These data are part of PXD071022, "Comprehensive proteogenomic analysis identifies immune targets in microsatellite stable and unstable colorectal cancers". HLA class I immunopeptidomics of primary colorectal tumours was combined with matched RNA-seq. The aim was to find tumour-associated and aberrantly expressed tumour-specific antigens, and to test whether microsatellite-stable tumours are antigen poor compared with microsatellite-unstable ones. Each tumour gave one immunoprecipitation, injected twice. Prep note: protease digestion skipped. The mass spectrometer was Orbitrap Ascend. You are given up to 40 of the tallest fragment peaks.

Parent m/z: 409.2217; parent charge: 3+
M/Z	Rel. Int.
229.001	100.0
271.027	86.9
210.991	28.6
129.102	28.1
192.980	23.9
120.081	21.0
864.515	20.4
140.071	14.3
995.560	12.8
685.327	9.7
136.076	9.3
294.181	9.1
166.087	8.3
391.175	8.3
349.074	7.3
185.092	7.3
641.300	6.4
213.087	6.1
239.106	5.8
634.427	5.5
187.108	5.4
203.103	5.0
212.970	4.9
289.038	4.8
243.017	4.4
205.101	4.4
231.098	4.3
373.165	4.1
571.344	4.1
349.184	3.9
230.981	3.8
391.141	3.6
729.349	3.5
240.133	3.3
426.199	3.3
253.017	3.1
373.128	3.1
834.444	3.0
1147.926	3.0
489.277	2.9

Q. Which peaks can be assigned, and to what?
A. y1 at 166.09 | y2 at 294.18 | y5 at 634.43 | y7 at 864.52 | y8 at 995.56 | b2 at 231.10 | y8-H2O^2+ at 489.28 | b2-H2O at 213.09 | a2 at 203.10 | immonium F at 120.08

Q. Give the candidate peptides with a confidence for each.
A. ETMTEKLVKF
Certainty: 99%

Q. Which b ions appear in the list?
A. b2.

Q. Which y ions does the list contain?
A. y1, y2, y5, y7 and y8.

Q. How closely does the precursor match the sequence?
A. The computed m/z is 409.2214; the error is therefore +0.7 ppm.

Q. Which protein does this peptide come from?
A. TRPM8 channel-associated factor 1 (TCAF1, Q9Y4C2), residues 132 to 141.